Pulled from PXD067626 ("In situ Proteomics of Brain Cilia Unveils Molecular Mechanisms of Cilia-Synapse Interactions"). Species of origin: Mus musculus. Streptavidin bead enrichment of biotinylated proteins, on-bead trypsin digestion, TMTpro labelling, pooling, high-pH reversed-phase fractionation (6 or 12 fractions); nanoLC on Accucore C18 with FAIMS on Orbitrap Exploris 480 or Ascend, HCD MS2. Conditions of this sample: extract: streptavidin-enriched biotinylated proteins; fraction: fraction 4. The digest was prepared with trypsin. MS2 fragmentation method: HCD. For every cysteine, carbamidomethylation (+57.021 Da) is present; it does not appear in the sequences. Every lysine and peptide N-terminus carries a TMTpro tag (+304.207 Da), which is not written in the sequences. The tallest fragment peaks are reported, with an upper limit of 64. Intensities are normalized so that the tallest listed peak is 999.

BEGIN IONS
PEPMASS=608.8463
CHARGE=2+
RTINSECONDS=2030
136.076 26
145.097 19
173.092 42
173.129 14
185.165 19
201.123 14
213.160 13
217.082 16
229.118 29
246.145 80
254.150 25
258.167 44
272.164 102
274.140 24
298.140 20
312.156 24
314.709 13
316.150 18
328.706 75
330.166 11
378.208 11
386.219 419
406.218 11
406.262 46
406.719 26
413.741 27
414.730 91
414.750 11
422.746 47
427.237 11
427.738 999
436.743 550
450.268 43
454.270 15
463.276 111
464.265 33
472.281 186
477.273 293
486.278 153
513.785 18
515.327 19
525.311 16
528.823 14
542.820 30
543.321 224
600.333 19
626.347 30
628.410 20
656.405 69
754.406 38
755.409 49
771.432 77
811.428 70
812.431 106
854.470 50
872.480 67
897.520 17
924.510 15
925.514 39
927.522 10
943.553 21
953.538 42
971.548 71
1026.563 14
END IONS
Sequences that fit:
1. THIDTVIN (prob. 99%)
Elemental formula: C47[13C]7H90N12[15N]2O17 | Calculated mass: 1215.6784 Da | Mass error: -0.3 ppm | Backbone bonds with an ion: 7 of 7 | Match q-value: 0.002 | Source protein: AP-2 complex subunit alpha-1 (Ap2a1, P17426) | Residues: 368-375 | Organism: Mus musculus
Peak identities:
ion	m/z
b5-H2O²⁺	427.738
b5²⁺	436.743
b4²⁺	386.219
b6-H2O²⁺	477.273
b2	543.321
b6²⁺	486.278
y2	246.145
b4	771.432
b6	971.548
y7	811.428
b3	656.405
b5	872.480
b5-H2O	854.470
b1	406.262
b6-H2O	953.538
b7²⁺	542.820
y2-NH3	229.118
int. IDT-H2O	312.156
a6	943.553
int. DTV-H2O	298.140
a3	628.410
int. VI-CO	185.165
parent-NH3²⁺	600.333
a2	515.327
int. DTV	316.150
int. DT	217.082
b2-H2O	525.311
int. TV	201.123
int. TV-CO	173.129
int. VI	213.160
int. IDT	330.166
y7²⁺	406.218